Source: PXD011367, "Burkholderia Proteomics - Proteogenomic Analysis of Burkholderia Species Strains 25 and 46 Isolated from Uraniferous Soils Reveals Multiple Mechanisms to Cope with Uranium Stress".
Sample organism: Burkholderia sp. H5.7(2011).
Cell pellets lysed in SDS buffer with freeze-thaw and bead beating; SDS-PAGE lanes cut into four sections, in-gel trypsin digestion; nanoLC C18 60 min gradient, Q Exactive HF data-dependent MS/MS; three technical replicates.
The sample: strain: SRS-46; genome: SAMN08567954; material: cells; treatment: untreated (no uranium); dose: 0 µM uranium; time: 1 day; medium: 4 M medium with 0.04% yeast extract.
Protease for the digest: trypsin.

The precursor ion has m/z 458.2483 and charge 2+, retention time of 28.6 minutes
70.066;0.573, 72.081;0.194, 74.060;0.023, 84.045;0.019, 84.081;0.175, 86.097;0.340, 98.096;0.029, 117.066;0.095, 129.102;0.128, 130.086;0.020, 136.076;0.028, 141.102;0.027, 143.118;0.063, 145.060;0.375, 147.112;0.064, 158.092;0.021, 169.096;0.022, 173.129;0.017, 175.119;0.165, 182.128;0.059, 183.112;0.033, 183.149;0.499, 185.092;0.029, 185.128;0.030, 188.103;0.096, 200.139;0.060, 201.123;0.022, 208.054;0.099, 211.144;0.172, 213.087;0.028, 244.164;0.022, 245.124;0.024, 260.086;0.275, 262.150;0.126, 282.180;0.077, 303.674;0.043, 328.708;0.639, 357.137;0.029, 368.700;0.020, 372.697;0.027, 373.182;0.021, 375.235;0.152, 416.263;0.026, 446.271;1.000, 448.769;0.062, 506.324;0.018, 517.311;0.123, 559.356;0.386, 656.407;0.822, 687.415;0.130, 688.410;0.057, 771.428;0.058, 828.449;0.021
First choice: SGDPIALSR
Confidence: near certain, 99%
Elemental formula: C38H66N12O14 | Precursor error: -0.1 ppm | Bond coverage: 8 of 8 | Observed mass: 914.482 Da | Order not fixed by the main ion series: none
Explained peaks: Imm-P at 70.066; Imm-L/I at 86.097; a2 at 117.066; b2 at 145.060; y1-NH3 at 158.092; int(LS-CO) at 173.129; y1 at 175.119; int(LS-H2O) at 183.112; int(PI-CO) at 183.149; int(DP-CO) at 185.092; int(IA) at 185.128; int(LS) at 201.123; int(PI) at 211.144; int(DP) at 213.087; y2-NH3 at 245.124; b3 at 260.086; y2 at 262.150; int(PIA) at 282.180; y6^2+ at 328.708; b4 at 357.137; y3 at 375.235; y4 at 446.271; y5 at 559.356; y6 at 656.407; y7 at 771.428; y8 at 828.449